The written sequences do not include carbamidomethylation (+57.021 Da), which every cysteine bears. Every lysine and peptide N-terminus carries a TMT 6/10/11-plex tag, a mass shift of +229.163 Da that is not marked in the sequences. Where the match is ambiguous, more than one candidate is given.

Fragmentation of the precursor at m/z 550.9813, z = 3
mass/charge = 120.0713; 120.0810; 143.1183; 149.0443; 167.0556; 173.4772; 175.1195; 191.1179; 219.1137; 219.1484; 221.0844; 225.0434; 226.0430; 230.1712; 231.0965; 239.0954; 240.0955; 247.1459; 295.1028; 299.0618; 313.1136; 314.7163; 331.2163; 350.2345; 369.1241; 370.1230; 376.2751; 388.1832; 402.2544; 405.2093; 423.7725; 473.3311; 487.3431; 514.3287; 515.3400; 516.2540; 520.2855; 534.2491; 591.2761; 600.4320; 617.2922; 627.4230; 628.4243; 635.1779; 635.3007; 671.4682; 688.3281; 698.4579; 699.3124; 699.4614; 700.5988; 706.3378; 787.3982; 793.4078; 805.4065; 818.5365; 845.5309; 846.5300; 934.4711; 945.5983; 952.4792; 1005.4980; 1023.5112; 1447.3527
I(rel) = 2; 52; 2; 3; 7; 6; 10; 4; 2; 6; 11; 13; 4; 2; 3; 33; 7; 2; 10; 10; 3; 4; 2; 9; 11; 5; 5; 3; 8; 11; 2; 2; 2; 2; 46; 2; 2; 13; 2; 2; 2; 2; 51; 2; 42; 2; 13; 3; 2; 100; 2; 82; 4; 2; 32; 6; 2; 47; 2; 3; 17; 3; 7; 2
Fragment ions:
120.0810 immonium F
175.1195 y(1)
191.1179 internal AF-CO
219.1137 internal AF
219.1484 internal FV-CO
230.1712 whole tag
231.0965 internal TE
247.1459 internal FV
331.2163 b(1)
388.1832 y(3)-NH3
402.2544 b(2)
405.2093 y(3)
487.3431 a(3)
515.3400 b(3)
534.2491 y(4)
600.4320 a(4)
617.2922 y(5)-H2O
628.4243 b(4)
635.3007 y(5)
671.4682 a(5)
688.3281 y(6)-H2O
699.4614 b(5)
706.3378 y(6)
787.3982 y(7)-H2O
805.4065 y(7)
818.5365 a(6)
846.5300 b(6)
934.4711 y(8)-H2O
945.5983 b(7)
952.4792 y(8)
1005.4980 y(9)-H2O
1023.5112 y(9)
Sequence: TALIAFVATETER
Confidence in the match: high
Formula: C71[13C]4H124N17[15N]O23; Calculated mass: 1649.9191 Da; Share of listed intensity explained: 77%; Backbone bonds with an ion: 11 of 12; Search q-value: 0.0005; Source protein: Uncharacterized protein (CHLRE_02g142206v5, A0A2K3E4D4); Species: Chlamydomonas reinhardtii; Precursor neutral mass: 1649.922 Da; Order not shown by the fragments: T11-E12

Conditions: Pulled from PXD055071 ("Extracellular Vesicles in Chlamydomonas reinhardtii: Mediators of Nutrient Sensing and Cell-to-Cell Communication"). Sample origin: Chlamydomonas reinhardtii. Recorded for this sample: material: extracellular vesicles from culture medium. The proteins had been digested by trypsin. Peptides were fragmented with HCD and the spectra were recorded on Orbitrap Fusion.